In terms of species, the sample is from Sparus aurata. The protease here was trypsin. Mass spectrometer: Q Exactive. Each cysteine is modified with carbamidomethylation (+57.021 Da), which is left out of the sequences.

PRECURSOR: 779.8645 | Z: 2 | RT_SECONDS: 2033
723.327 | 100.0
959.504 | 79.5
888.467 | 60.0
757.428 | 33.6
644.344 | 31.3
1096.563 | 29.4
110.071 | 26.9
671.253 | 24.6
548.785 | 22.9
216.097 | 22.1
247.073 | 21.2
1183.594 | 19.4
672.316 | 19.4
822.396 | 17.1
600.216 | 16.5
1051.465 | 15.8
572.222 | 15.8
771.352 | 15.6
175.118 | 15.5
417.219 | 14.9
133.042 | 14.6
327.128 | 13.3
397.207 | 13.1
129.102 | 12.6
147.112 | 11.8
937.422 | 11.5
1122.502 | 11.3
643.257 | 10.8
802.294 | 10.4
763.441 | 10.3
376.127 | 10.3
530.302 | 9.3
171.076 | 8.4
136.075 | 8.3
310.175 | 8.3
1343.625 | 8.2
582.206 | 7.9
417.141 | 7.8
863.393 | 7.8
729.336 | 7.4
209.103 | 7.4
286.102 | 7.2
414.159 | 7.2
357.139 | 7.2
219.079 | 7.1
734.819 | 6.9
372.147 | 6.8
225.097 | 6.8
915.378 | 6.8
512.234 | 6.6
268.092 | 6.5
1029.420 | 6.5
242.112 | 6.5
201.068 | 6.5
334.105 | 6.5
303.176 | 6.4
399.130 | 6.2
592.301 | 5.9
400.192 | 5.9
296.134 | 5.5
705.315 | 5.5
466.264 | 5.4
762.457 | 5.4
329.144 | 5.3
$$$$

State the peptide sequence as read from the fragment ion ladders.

Since the precursor at m/z 779.8645 has charge 2+, its neutral mass is 1557.714 Da.

Here is the y series, read from the C-terminus and starting from water plus a proton (19.018):
y1 175.118: +156.100 = R
y2 303.176: +128.058 = Q
y3 417.219: +114.043 = N
y4 530.302: +113.083 = L/I
y5 644.344: +114.042 = N
y6 757.428: +113.084 = L/I
y7 888.467: +131.039 = M
y8 959.504: +71.037 = A
y9 1096.563: +137.059 = H
y10 1183.594: +87.031 = S
y11 1343.625: +160.031 = C(+57.02)
From the end of the y ladder to the whole peptide (MH+): 215.10 = a gap that could be N + T, or Q + S

Reading the b ions from the N-terminus, with a proton (1.007) as the start:
b2 216.097: +215.090 = a gap that could be N + T, or Q + S
b3 376.127: +160.030 = C(+57.02)
b5 600.216: +224.089 = a gap that could be H + S
b6 671.253: +71.037 = A
b7 802.294: +131.041 = M
b8 915.378: +113.084 = L/I
b9 1029.420: +114.042 = N

These steps get as far as <215.090>CSHAMLNLNQR, leaving the gaps open. I and L are not distinguished.

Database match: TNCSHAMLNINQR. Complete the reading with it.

215.090 = TN (calculated 215.091)
Its calculated mass is 1557.714 Da, and the precursor gives 1557.714.

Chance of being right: 0.99
Fragment ions: 110.07 (H immonium), 133.04 (C(cam) immonium), 175.12 (y1), 209.10 (int(HA)), 216.10 (b2), 225.10 (int(SH)), 296.13 (int(SHA)), 303.18 (y2), 327.13 (b6-H2O(2+)), 376.13 (b3), 400.19 (y3-NH3), 417.22 (y3), 530.30 (y4), 548.79 (y9(2+)), 572.22 (a5), 582.21 (b5-H2O), 592.30 (y10(2+)), 600.22 (b5), 643.26 (a6), 644.34 (y5), 671.25 (b6), 672.32 (y11(2+)), 729.34 (y12(2+)), 757.43 (y6), 771.35 (precursor-NH3(2+)), 802.29 (b7), 888.47 (y7), 915.38 (b8), 959.50 (y8), 1029.42 (b9), 1096.56 (y9), 1183.59 (y10), 1343.63 (y11)
Likely co-fragmented peptide: MDSTANDVPNDSYK (2+, m/z 778.83): 147.11 (y1), 247.07 (b2), 310.18 (y2), 334.11 (b3), 397.21 (y3), 512.23 (y4), 723.33 (y6), 822.40 (y7), 937.42 (y8), 1051.47 (y9), 1122.50 (y10)